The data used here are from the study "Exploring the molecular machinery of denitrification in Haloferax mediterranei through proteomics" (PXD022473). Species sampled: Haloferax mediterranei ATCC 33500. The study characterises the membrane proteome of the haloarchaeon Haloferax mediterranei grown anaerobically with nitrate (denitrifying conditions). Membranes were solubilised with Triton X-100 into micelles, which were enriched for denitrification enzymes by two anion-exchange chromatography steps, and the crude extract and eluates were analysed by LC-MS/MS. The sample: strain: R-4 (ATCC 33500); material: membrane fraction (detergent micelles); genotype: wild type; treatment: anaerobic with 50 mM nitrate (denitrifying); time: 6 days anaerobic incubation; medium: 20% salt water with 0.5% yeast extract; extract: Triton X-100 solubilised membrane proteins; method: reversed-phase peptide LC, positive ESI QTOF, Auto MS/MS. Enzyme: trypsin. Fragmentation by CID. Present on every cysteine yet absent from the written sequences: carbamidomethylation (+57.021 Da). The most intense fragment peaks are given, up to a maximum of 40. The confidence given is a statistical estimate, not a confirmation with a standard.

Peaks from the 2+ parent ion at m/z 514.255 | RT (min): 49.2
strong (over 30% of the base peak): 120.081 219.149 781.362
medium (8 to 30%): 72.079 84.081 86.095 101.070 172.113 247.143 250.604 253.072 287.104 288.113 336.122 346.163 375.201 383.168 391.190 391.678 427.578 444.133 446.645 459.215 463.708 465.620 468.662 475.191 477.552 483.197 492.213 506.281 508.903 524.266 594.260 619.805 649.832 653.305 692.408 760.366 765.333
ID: FVQEYWR
Estimated probability: 65%
Not ruled out: none of these (35%)
Fragment matches: 72.079 is Imm-V, 101.070 is Imm-Q, 120.081 is Imm-F, 219.149 is a2, 247.143 is b2, 375.201 is b3, 391.190 is y5^2, 524.266 is y3, 653.305 is y4, 781.362 is y5